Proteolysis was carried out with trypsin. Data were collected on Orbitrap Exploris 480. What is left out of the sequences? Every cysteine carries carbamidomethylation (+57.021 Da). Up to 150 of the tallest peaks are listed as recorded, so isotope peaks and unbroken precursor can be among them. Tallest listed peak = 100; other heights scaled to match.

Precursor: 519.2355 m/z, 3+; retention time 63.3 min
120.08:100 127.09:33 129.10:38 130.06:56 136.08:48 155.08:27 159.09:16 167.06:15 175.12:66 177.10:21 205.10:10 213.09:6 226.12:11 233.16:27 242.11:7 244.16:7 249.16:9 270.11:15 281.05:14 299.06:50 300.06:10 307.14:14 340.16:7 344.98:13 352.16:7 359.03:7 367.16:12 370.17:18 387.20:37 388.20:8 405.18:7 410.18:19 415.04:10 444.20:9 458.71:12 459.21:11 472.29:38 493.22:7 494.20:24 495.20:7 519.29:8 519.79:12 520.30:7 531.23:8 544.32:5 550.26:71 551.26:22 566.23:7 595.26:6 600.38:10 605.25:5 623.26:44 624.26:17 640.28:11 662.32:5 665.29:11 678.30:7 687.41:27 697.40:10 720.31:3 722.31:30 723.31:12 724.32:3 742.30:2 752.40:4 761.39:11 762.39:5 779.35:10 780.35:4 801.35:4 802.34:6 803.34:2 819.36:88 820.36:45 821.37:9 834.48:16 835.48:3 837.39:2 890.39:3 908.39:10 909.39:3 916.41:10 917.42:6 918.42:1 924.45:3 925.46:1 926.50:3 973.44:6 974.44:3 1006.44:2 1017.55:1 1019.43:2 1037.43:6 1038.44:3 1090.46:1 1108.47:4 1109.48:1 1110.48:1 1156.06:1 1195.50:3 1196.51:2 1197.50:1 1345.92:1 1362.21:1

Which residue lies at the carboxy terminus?
Arginine (R).

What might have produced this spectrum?
1) GPAGNWGPPGDYPDR (99%)

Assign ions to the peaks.
y7 = 819.36, y4 = 550.26, y1 = 175.12, imm. Y = 136.08, y7 13C = 820.36, b7-NH3 = 623.26, y3 = 387.20, a2 = 127.09, y6 = 722.31, b2 = 155.08, y4 13C = 551.26, y7^2+ = 410.18, y3-NH3 = 370.17, b7-NH3 13C = 624.26, imm. W = 159.09, internal PGD = 270.11, y8^2+ = 458.71, internal PPGD = 367.16, y6 13C = 723.31, y5 = 665.29, b7 = 640.28, b3 = 226.12, y8^2+ 13C = 459.21, y8 = 916.41, y7 13C2 = 821.37, y12^3+ = 444.20, y3 13C = 388.20, internal PAGN = 340.16, b6-NH3 = 566.23, internal PD = 213.09, y8 13C = 917.42, y7-NH3 = 802.34, y9 = 973.44, y7-H2O = 801.35, b8-NH3 = 720.31, y9 13C = 974.44, y6 13C2 = 724.32, y7-NH3 13C = 803.34, b11 = 1006.44, y8 13C2 = 918.42